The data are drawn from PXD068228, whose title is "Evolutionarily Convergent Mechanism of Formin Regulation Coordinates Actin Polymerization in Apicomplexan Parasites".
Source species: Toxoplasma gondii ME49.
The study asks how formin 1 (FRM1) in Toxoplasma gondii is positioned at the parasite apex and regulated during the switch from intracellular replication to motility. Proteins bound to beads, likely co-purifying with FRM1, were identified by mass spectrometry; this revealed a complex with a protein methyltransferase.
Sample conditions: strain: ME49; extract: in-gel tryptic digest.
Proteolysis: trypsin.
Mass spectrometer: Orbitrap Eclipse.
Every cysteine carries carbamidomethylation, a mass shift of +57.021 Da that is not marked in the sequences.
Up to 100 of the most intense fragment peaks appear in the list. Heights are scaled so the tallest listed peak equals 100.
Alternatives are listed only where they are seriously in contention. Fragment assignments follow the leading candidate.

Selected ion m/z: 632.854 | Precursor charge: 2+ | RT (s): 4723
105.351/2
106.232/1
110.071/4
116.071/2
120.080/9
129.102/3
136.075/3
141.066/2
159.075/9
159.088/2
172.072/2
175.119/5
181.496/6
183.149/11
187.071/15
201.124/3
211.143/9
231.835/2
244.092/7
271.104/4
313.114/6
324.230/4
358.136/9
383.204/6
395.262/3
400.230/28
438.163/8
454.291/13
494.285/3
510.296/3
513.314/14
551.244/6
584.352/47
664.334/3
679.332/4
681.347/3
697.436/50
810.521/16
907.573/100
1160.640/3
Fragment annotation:
  159.075 a2
  172.072 int(GN)
  175.119 y1
  183.149 int(PL-CO)
  187.071 b2
  211.143 int(PL)
  244.092 b3
  324.230 int(PLL)
  358.136 b4
  383.204 y4-NH3
  395.262 int(PLLA)
  400.230 y4
  438.163 b5-NH3
  454.291 y9^2
  513.314 y5
  551.244 b6-NH3
  584.352 y6
  664.334 b7-NH3
  697.436 y7
  810.521 y8
  907.573 y9
Candidate: DAGNPLLALPGAR - 0.99
Theoretical neutral mass: 1263.6935 Da | Intensity explained: 85% | Backbone bonds with an ion: 9 of 12 | Protein: Transcription factor/nuclear export subunit 2 (TGME49_270930, S8F4P7) | Observed mass: 1263.693 Da